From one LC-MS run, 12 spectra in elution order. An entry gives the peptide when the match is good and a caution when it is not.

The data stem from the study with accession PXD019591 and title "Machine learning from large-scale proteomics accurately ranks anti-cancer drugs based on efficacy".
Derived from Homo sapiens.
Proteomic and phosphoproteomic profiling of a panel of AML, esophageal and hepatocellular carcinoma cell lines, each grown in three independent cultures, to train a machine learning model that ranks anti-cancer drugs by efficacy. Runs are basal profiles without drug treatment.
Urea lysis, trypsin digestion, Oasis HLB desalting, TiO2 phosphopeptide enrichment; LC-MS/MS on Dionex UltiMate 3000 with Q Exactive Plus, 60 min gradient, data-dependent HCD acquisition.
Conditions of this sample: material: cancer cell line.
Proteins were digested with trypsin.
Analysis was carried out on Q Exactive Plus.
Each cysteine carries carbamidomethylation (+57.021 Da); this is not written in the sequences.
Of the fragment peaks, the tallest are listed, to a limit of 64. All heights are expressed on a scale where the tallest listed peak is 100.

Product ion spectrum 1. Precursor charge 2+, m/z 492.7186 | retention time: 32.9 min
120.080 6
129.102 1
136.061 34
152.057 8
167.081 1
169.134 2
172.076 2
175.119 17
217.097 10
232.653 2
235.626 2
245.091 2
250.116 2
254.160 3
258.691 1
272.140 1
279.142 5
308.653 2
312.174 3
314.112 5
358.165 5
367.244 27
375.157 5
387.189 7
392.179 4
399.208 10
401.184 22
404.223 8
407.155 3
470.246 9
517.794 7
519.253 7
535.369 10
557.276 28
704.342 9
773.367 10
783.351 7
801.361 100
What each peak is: 175.119 (y1) | 312.174 (y2) | 399.208 (y3) | 470.246 (y4) | 235.626 (y4(2+)) | 557.276 (y5) | 279.142 (y5(2+)) | 704.342 (y6) | 773.367 (y7-H3PO4) | 387.189 (y7-H3PO4(2+)) | 120.080 (Imm-F)
Likeliest peptide: IS(ph)FSASHR
Estimated probability: 99%
Next best: -

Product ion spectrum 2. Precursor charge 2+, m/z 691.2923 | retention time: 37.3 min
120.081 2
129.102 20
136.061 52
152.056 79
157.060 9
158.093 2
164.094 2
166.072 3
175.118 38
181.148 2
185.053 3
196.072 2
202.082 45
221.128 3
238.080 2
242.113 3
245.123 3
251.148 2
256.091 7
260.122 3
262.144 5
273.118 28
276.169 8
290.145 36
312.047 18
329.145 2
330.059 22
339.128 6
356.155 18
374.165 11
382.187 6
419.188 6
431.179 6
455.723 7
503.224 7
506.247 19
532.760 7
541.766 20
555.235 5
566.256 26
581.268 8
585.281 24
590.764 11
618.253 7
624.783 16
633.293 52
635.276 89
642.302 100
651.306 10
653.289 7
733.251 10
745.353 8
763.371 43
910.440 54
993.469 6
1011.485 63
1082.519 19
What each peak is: 175.118 (y1) | 290.145 (y2) | 419.188 (y3) | 566.256 (y4) | 733.251 (y5) | 431.179 (y6(2+)) | 555.235 (y8(2+)) | 202.082 (b2) | 273.118 (b3) | 374.165 (b4) | 158.093 (y1-NH3) | 635.276 (y5-H3PO4) | 763.371 (y6-H3PO4) | 382.187 (y6-H3PO4(2+)) | 910.440 (y7-H3PO4) | 455.723 (y7-H3PO4(2+)) | 1011.485 (y8-H3PO4) | 506.247 (y8-H3PO4(2+)) | 1082.519 (y9-H3PO4) | 541.766 (y9-H3PO4(2+)) | 585.281 (y10-H3PO4(2+)) | 185.053 (b2-NH3) | 256.091 (b3-NH3) | 356.155 (b4-H2O) | 503.224 (b5-H2O) | 245.123 (a3) | 642.302 (parent-H3PO4(2+)) | 242.113 (int. SAT-H2O) | 260.122 (int. SAT) | 276.169 (int. FK) | 120.081 (Imm-F)
Likeliest peptide: NSATFKS(ph)FEDR
Estimated probability: 99%
Next best: -

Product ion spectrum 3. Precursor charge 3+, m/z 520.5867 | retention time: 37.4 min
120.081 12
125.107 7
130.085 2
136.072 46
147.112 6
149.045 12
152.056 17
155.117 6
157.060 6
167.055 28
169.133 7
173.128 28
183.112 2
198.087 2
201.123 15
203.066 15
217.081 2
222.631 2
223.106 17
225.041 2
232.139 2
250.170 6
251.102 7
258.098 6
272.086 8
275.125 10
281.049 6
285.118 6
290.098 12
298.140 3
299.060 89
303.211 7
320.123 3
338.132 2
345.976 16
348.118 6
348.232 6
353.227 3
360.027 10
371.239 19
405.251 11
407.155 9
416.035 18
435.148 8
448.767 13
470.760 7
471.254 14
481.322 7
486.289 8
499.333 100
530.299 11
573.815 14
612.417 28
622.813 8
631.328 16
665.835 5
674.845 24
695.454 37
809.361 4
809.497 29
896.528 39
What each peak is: 147.112 (y1) | 303.211 (y2) | 499.333 (y4) | 250.170 (y4(2+)) | 612.417 (y5) | 201.123 (b2) | 130.085 (y1-NH3) | 481.322 (y4-H2O) | 695.454 (y6-H3PO4) | 348.232 (y6-H3PO4(2+)) | 809.497 (y7-H3PO4) | 405.251 (y7-H3PO4(2+)) | 896.528 (y8-H3PO4) | 448.767 (y8-H3PO4(2+)) | 530.299 (y9-H3PO4(2+)) | 573.815 (y10-H3PO4(2+)) | 631.328 (y11-H3PO4(2+)) | 674.845 (y12-H3PO4(2+)) | 183.112 (b2-H2O) | 298.140 (b3-H2O) | 173.128 (a2) | 203.066 (int. SD) | 223.106 (int. SY-CO) | 251.102 (int. SY) | 272.086 (int. SDS-H2O) | 290.098 (int. SDS) | 320.123 (int. SYS-H2O) | 338.132 (int. SYS) | 353.227 (int. PVR)
Likeliest peptide: LSDSYSNT(ph)LPVRK
Estimated probability: 99%
Next best: -

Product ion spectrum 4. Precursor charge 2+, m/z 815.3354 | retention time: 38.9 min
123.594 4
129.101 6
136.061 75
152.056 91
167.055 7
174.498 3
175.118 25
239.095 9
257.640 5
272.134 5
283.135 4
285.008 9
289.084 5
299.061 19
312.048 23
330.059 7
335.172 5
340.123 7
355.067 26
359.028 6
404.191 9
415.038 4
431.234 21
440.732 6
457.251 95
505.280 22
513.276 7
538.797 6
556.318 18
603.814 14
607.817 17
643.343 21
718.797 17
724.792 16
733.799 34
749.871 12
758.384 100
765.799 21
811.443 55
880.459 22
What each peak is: 175.118 (y1) | 457.251 (y4) | 556.318 (y5) | 811.443 (y8) | 880.459 (y9-H3PO4) | 440.732 (y9-H3PO4(2+)) | 538.797 (y11-H3PO4(2+))
Likeliest peptide: NSSS(ph)PVS(ph)PASVPGQR
Estimated probability: 65%
Next best: NS(ph)SSPVS(ph)PASVPGQR 20%; NSS(ph)SPVS(ph)PASVPGQR 10%
The peaks do not settle the modification site.

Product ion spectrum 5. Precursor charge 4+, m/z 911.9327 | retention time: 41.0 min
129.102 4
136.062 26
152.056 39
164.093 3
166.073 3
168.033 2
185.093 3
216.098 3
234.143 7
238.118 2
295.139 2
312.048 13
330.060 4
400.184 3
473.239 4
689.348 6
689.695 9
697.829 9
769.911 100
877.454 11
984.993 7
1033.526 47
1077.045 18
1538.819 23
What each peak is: 234.143 (y2) | 1538.819 (y15) | 769.911 (y15(2+)) | 877.454 (y17(2+)) | 984.993 (y19(2+)) | 1033.526 (y20(2+)) | 689.348 (y20(3+)) | 1077.045 (y21(2+)) | 473.239 (b4) | 129.102 (y1-H2O) | 697.829 (b14-H3PO4(2+)) | 185.093 (int. SP) | 216.098 (int. QS) | 400.184 (int. QSPS)
Likeliest peptide: TKDQPDGSSLS(ph)PAQSPSQSQPPAASSLREPGLESK
Estimated probability: 40%
Next best: TKDQPDGSS(ph)LSPAQSPSQSQPPAASSLREPGLESK 10%; TKDQPDGS(ph)SLSPAQSPSQSQPPAASSLREPGLESK 5%
The peaks do not settle the modification site.

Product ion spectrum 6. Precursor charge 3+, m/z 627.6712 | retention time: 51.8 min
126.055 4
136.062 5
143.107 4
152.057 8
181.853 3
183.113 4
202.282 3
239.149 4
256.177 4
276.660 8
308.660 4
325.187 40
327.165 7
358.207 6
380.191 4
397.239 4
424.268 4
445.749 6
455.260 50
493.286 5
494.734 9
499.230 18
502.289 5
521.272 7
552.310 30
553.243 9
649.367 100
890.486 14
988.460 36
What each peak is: 358.207 (y4) | 455.260 (y5) | 552.310 (y6) | 276.660 (y6(2+)) | 649.367 (y7) | 325.187 (y7(2+)) | 256.177 (b2) | 424.268 (b4) | 239.149 (b2-NH3) | 493.286 (b5-H3PO4) | 988.460 (b10-H2O) | 494.734 (b10-H2O(2+))
Likeliest peptide: VRPAS(ph)TGGLSLLPPPPGGK
Estimated probability: 60%
Next best: VRPASTGGLS(ph)LLPPPPGGK 15%; VRPAST(ph)GGLSLLPPPPGGK 15%
The peaks do not settle the modification site.

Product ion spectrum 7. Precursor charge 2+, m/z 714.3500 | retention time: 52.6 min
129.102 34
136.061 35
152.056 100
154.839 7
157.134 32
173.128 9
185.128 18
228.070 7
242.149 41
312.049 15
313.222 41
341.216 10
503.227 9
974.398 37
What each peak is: 974.398 (y8) | 185.128 (b2) | 242.149 (b3) | 341.216 (b4) | 129.102 (y1-H2O) | 157.134 (a2) | 313.222 (a4)
Likeliest peptide: ALGVISNFQSS(ph)PK
Estimated probability: 55%
Next best: ALGVISNFQS(ph)SPK 25%; ALGVIS(ph)NFQSSPK 10%
The peaks do not settle the modification site.

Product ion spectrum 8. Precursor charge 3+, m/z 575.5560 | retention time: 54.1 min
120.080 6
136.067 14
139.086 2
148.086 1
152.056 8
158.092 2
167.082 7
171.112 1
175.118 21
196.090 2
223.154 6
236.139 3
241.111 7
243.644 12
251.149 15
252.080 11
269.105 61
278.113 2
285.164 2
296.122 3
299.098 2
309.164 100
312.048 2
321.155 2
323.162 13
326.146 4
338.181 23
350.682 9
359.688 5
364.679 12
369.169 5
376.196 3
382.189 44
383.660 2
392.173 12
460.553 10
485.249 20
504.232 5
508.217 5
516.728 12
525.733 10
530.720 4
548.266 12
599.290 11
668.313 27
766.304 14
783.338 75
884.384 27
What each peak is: 175.118 (y1) | 338.181 (y2) | 485.249 (y3) | 599.290 (y4) | 269.105 (b2) | 382.189 (b3) | 158.092 (y1-NH3) | 321.155 (y2-NH3) | 668.313 (y5-H3PO4) | 783.338 (y6-H3PO4) | 392.173 (y6-H3PO4(2+)) | 884.384 (y7-H3PO4) | 548.266 (b5-H3PO4) | 323.162 (b6-H3PO4(2+)) | 241.111 (a2) | 223.154 (int. HL-CO) | 251.149 (int. HL) | 120.080 (Imm-F)
Likeliest peptide: MHLPS(ph)PTDS(ph)NFYR
Estimated probability: 99%
Next best: -

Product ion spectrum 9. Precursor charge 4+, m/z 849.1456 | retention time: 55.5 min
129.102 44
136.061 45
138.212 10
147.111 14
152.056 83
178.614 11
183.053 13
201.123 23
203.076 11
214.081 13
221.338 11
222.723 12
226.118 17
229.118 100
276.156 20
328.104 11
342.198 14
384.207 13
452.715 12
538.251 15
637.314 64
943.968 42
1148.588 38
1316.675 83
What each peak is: 147.111 (y1) | 276.156 (y2) | 538.251 (y4) | 637.314 (y5) | 1148.588 (y10) | 1316.675 (y12) | 943.968 (y17(2+)) | 229.118 (b2) | 342.198 (b3) | 129.102 (y1-H2O) | 201.123 (a2)
Likeliest peptide: VELPSEEQVSGS(ph)QGPSEEKPAPLATEVFDEK
Estimated probability: 30%
Next best: VELPSEEQVS(ph)GSQGPSEEKPAPLATEVFDEK 30%; VELPS(ph)EEQVSGSQGPSEEKPAPLATEVFDEK 25%
The peaks do not settle the modification site.

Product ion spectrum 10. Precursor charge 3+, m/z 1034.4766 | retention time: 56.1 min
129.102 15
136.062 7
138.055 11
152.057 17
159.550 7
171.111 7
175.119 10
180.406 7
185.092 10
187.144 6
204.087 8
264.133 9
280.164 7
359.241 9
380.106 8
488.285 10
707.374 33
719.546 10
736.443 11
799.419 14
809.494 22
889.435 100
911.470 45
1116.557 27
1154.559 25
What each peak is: 175.119 (y1) | 359.241 (y3) | 488.285 (y4) | 889.435 (y8) | 1116.557 (y10) | 707.374 (y13(2+)) | 799.419 (y15(2+)) | 185.092 (b3(2+)) | 171.111 (int. LG)
Likeliest peptide: (pyro)-QEKPSSPS(ph)PMPSSTPSPSLNLGNTEEAIR
Estimated probability: 30%
Next best: (pyro)-QEKPSS(ph)PSPMPSSTPSPSLNLGNTEEAIR 25%; (pyro)-QEKPSSPSPMPSST(ph)PSPSLNLGNTEEAIR 10%; (pyro)-QEKPSSPSPMPS(ph)STPSPSLNLGNTEEAIR 5%
The peaks do not settle the modification site.

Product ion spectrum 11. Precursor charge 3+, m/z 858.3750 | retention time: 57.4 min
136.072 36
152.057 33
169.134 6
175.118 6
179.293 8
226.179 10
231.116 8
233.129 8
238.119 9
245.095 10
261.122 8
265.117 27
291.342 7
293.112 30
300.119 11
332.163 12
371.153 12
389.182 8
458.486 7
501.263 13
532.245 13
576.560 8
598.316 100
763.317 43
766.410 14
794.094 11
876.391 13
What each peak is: 501.263 (y4) | 598.316 (y5) | 766.410 (y7) | 293.112 (b2) | 265.117 (a2) | 300.119 (int. PSD)
Likeliest peptide: YETPSDAIEVIS(ph)PASS(ph)PAPPQEK
Estimated probability: 20%
Next best: YET(ph)PSDAIEVISPASS(ph)PAPPQEK 10%; YETPSDAIEVIS(ph)PAS(ph)SPAPPQEK 5%; YETPSDAIEVISPAS(ph)S(ph)PAPPQEK 5%
The peaks do not settle the modification site.

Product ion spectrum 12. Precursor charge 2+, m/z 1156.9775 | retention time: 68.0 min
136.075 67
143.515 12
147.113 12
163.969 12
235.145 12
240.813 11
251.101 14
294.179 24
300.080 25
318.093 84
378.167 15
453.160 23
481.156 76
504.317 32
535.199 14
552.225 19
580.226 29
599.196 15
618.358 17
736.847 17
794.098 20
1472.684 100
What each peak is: 147.113 (y1) | 294.179 (y2) | 504.317 (y4) | 618.358 (y5) | 318.093 (b3) | 481.156 (b4) | 580.226 (b5) | 1472.684 (y13-H3PO4) | 736.847 (y13-H3PO4(2+)) | 300.080 (b3-H2O) | 453.160 (a4) | 378.167 (int. DYV) | 136.075 (Imm-Y)
Likeliest peptide: DSDYVYPSLES(ph)DEDNPIFK
Estimated probability: 60%
Next best: DSDYVYPS(ph)LESDEDNPIFK 30%
The peaks do not settle the modification site.